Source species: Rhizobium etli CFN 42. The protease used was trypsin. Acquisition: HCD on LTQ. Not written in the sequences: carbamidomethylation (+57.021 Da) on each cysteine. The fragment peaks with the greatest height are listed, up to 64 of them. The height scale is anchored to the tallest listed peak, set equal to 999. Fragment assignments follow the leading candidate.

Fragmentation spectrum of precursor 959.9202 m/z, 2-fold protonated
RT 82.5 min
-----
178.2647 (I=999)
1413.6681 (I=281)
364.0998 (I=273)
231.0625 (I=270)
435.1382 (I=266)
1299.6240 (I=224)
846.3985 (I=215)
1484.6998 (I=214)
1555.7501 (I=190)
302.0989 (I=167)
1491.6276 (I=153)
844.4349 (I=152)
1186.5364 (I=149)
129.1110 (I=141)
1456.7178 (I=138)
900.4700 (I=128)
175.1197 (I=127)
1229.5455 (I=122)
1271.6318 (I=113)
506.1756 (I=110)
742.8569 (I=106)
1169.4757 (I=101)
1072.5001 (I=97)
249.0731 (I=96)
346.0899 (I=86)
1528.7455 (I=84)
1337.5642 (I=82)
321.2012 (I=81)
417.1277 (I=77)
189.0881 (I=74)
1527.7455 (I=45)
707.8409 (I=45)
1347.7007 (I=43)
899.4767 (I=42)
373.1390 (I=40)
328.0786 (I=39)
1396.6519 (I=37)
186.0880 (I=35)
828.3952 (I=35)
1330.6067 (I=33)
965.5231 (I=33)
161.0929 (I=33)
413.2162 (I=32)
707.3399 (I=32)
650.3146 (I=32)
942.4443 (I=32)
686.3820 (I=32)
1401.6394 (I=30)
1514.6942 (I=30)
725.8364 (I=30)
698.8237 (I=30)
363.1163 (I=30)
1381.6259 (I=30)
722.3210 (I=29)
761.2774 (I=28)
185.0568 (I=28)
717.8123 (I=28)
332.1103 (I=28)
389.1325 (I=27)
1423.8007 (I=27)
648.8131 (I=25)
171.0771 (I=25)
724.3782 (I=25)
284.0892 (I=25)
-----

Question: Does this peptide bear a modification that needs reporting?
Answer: Yes. Reportable: deamidation on N16.

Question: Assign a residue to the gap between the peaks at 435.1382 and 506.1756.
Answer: The two peaks differ by 71.0374; this matches alanine (A), residue mass 71.0371.

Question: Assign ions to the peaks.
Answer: 249.0731 -> y2+ +DD | 364.0998 -> y3+ +N[+0.9840] | 435.1382 -> y4+ +A | 506.1756 -> y5+ +A | 1229.5455 -> y11+ | 1514.6942 -> y14+ +DGI | 189.0881 -> b2+ +TS | 846.3985 -> b8+ | 1072.5001 -> b10+ +PE | 1186.5364 -> b11+ +N | 1299.6240 -> b12+ +L | 650.3146 -> b12++ | 1413.6681 -> b13+ +N | 707.3399 -> b13++ | 1484.6998 -> b14+ +A | 742.8569 -> b14++ | 1555.7501 -> b15+ +A | 231.0625 -> y2-H2O+ | 346.0899 -> y3-H2O+ | 417.1277 -> y4-H2O+ | 171.0771 -> b2-H2O+ | 828.3952 -> b8-H2O+ | 1396.6519 -> b13-NH3+ | 698.8237 -> b13-NH3++ | 161.0929 -> a2+ | 1271.6318 -> a12+ | 1456.7178 -> a14+ | 1527.7455 -> a15+ | 186.0880 -> internal NA | 302.0989 -> internal AN[+0.9840]D | 332.1103 -> internal TDD | 373.1390 -> internal AAN[+0.9840]D | 389.1325 -> internal TDDG | 413.2162 -> internal NLNA | 707.8409 -> b13++ 13C

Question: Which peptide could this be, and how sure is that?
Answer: TSTDDGIRPENLNAAN[+0.9840]DD (98%)

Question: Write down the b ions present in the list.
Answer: b2, b8, b10, b11, b12, b13, b14 and b15.

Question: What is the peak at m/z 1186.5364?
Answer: m/z 1186.5364 represents b11+, namely the first 11 residues (TSTDDGIRPEN), charge 1+.

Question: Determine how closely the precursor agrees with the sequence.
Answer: Since the calculated m/z is 959.9167, the error works out to +3.7 ppm.